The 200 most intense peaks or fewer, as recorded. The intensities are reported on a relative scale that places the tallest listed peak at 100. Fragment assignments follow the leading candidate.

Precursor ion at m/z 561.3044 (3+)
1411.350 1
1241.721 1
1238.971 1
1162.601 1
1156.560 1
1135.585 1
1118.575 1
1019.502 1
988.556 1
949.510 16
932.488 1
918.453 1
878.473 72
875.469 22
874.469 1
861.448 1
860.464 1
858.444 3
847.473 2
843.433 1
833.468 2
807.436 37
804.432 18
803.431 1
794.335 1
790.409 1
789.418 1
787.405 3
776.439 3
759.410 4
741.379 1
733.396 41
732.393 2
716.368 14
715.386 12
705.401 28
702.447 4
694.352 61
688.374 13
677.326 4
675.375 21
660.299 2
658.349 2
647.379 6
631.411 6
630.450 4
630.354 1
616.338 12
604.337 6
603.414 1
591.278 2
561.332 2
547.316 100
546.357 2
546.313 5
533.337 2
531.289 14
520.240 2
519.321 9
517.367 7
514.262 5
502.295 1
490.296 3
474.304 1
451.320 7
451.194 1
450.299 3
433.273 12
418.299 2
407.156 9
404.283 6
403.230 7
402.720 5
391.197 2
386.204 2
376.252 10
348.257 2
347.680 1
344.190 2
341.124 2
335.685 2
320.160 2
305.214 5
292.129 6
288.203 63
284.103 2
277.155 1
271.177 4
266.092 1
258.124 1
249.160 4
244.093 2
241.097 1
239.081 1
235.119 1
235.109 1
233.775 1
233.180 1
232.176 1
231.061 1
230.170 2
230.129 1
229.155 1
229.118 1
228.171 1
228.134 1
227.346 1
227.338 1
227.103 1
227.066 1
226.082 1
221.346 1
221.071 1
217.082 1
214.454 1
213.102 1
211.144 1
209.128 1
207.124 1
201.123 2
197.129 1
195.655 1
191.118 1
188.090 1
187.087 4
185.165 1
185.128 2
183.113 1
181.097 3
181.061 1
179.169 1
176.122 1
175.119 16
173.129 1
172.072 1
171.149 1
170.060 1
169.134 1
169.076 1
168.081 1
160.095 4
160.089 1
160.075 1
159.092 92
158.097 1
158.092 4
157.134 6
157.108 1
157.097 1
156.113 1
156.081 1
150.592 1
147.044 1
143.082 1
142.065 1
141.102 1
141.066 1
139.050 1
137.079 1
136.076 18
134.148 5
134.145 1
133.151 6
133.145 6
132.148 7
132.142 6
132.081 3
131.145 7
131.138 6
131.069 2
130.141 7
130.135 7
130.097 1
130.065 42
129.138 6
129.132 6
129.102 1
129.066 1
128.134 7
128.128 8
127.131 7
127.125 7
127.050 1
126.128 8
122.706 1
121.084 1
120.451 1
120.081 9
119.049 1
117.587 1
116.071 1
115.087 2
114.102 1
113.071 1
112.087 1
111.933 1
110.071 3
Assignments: 175.119 (y1); 288.203 (y2); 403.230 (y3); 531.289 (y4); 694.352 (y5); 347.680 (y5(2+)); 807.436 (y6); 878.473 (y7); 949.510 (y8); 1135.585 (y9); 376.252 (b1); 433.273 (b2); 547.316 (b3); 733.396 (b4); 804.432 (b5); 875.469 (b6); 988.556 (b7); 157.108 (y1-H2O); 158.092 (y1-NH3); 271.177 (y2-NH3); 386.204 (y3-NH3); 514.262 (y4-NH3); 677.326 (y5-NH3); 789.418 (y6-H2O); 790.409 (y6-NH3); 860.464 (y7-H2O); 861.448 (y7-NH3); 932.488 (y8-NH3); 715.386 (b4-H2O); 716.368 (b4-NH3); 787.405 (b5-NH3); 858.444 (b6-NH3); 348.257 (a1); 519.321 (a3); 705.401 (a4); 776.439 (a5); 847.473 (a6); 115.087 (internal AA-CO); 143.082 (internal AA); 157.134 (internal AI-CO); 172.072 (internal GN); 185.128 (internal AI); 201.123 (internal DI-CO); 229.118 (internal DI); 230.129 (internal WA-CO); 244.093 (internal QD); 249.160 (internal IY-CO); 258.124 (internal WA); 277.155 (internal IY); 292.129 (internal YQ); 407.156 (internal YQD); 520.240 (internal IYQD); 112.087 (imm(R-NH3)); 136.076 (imm(Y)); 159.092 (imm(W)); 305.214 (intact tag); 126.128 (reporter); 127.125 (reporter); 127.131 (reporter); 128.128 (reporter); 128.134 (reporter); 129.132 (reporter); 129.138 (reporter); 130.135 (reporter); 130.141 (reporter); 131.138 (reporter); 131.145 (reporter); 132.142 (reporter); 132.148 (reporter); 133.145 (reporter); 133.151 (reporter); 134.145 (reporter); 134.148 (reporter); 137.079 (imm(Y) iso1); 160.095 (imm(W) iso1); 176.122 (y1 iso1)
Candidate sequences:
* [TMTpro]-AGNWAAIYQDIR - 0.99
Modifications: a TMTpro tag on the N-terminus
Formula: C70[13C]7H117N19[15N]2O21
Error: +0.3 ppm
Intensity explained: 77%
Bond coverage: 11 of 11
Species: Rattus norvegicus
Observed mass: 1680.891 Da
Order not shown by the fragments: none

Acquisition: The sample was sourced from Rattus norvegicus. Conditions of this sample: material: hippocampus; time: young adult (8 weeks old at start); tmt mix: ethanol gavage and water gavage rats; fraction: 6. Proteins were proteolysed with trypsin. Instrument for these spectra: Q Exactive HF.